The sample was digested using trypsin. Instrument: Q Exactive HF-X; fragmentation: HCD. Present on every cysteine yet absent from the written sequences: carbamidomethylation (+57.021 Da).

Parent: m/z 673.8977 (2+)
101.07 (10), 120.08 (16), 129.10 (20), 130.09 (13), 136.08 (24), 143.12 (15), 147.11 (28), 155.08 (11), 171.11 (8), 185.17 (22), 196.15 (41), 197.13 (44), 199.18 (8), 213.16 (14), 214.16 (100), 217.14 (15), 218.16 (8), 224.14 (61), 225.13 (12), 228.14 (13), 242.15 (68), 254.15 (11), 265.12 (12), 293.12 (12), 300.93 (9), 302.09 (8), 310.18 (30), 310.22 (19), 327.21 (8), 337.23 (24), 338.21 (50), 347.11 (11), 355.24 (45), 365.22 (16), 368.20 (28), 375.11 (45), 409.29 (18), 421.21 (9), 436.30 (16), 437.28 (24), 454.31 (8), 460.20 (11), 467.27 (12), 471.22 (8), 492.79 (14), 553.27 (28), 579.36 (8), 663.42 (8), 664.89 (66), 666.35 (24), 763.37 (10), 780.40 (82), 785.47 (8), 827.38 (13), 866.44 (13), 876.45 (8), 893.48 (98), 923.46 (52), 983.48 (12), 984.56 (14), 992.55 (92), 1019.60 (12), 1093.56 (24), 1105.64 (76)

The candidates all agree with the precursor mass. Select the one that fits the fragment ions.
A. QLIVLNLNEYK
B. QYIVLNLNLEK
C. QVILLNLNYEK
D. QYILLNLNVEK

It's A: QLIVLNLNEYK. Matching the b and y ions to the spectrum gives 11 for A, 1 for B, 7 for C and 1 for D.

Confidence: 99%
Peak annotations: 214.16 a2, 893.48 y7, 992.55 y8, 780.40 y6, 1105.64 y9, 242.15 b2, 664.89 parent-H2O 2+, 224.14 b2-H2O, 338.21 b3-NH3, 355.24 b3, 310.18 y2, 147.11 y1, 553.27 y4, 337.23 b3-H2O, 136.08 imm(Y), 666.35 y5, 437.28 b4-NH3, 185.17 internal-IV-CO, 129.10 y1-H2O, 436.30 b4-H2O, 213.16 internal-IV, 130.09 y1-NH3, 228.14 internal-LN, 265.12 internal-EY-CO, 1019.60 b9-H2O, 293.12 internal-EY, 225.13 b2-NH3, 101.07 a1, 763.37 y6-NH3, 421.21 y3-H2O, 876.45 y7-NH3, 327.21 internal-VLN, 454.31 b4, 663.42 b6-H2O, 471.22 internal-NLNE